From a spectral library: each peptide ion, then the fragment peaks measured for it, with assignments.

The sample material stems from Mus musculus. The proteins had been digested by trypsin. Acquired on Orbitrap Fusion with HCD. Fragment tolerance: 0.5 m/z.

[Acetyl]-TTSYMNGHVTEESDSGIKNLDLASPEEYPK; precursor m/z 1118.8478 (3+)
129.14: 14 (y1-H2O+)
159.09: 3
175.12: 3
226.19: 4 (y2-H2O+)
227.10: 3
242.16: 6
243.15: 3
244.23: 14 (y2+)
286.18: 4
314.02: 9 (b3-H2O+ or b5++)
332.15: 3 (b3+)
356.19: 3
367.23: 4
371.22: 10
385.27: 4
407.22: 5 (y3+)
477.20: 7 (b4-H2O+)
480.35: 3
495.21: 4 (b4+)
626.29: 4 (b5+)
640.56: 4
669.06: 3
678.34: 5
686.64: 5
725.40: 3
752.43: 6 (y13++)
762.45: 6 (y6+)
775.10: 5
789.62: 5
820.47: 6
849.41: 5 (y7+)
858.29: 5
881.06: 7 (y16++)
882.16: 5
884.53: 5
915.07: 100
916.09: 20
917.13: 14
933.33: 27
934.22: 16
977.67: 9
1001.77: 7
1033.47: 13 (y9+ or b9+)
1058.91: 7
1059.76: 9
1061.59: 10
1062.58: 9
1113.10: 28 (parent-H2O+++)
1123.20: 13
1133.61: 11
1161.82: 12 (y21++ or b21++)
1210.78: 5
1211.62: 4
1263.66: 5 (b11+)
1264.66: 4 (b11+ isotope)
1278.47: 5
1279.63: 7 (y23++)
1308.19: 6 (y24++)
1324.24: 7
1365.68: 6
1372.80: 5
1375.69: 5 (y12+)
1376.71: 5 (y12+ isotope)
1492.41: 4
Chance of being right: 99%